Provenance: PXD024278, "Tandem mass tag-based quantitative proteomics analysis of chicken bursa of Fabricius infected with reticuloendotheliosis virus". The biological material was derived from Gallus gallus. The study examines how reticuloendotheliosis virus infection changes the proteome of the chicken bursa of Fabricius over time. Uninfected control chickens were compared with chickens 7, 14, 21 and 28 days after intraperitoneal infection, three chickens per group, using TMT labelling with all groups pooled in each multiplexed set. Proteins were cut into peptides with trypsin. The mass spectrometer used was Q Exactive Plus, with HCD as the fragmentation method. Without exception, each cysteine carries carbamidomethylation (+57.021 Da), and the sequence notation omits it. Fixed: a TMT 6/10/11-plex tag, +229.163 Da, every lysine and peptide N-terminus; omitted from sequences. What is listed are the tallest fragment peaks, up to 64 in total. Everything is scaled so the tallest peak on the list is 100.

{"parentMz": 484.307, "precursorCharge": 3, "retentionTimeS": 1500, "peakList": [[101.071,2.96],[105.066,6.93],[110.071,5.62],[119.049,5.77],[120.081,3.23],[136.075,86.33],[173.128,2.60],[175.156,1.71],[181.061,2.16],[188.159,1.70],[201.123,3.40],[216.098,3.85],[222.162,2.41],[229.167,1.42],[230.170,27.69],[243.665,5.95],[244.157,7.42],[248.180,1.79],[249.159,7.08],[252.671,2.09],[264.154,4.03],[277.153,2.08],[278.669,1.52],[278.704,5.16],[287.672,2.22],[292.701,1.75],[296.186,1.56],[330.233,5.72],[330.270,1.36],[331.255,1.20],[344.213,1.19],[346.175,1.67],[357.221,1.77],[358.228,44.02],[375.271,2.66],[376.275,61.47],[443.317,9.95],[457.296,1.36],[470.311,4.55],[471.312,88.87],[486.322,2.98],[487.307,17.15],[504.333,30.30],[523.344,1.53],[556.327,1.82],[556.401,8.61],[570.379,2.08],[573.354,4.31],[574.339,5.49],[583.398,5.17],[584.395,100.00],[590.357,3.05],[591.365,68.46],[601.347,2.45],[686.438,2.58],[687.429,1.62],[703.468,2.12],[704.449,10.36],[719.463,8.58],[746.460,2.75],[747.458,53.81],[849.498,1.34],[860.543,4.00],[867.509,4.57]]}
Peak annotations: 584.395 -> b3, 471.312 -> b2, 136.075 -> immonium Y, 591.365 -> y3, 376.275 -> y1, 747.458 -> b4, 358.228 -> b1, 504.333 -> y2, 230.170 -> whole tag, 487.307 -> y2-17, 704.449 -> y4, 443.317 -> a2, 556.401 -> a3, 719.463 -> a4, 244.157 -> y2-17(2+), 249.159 -> internal IY-28, 330.233 -> a1, 574.339 -> y3-17, 867.509 -> y5, 573.354 -> y3-18, 860.543 -> b5, 216.098 -> internal SQ, 201.123 -> internal LS, 486.322 -> y2-18, 101.071 -> immonium Q, 173.128 -> internal LS-28, 686.438 -> y4-18, 287.672 -> y3-17(2+), 252.671 -> y2(2+), 277.153 -> internal IY, 687.429 -> y4-17, 296.186 -> y3(2+), 849.498 -> y5-18, 344.213 -> y4-17(2+)
Likeliest peptide: QLIYLSQK
Match probability: 99%
Mods: only the fixed ones; Monoisotopic mass: 1449.8961 Da; Intensity explained: 89%; Cleavages seen: 7 of 7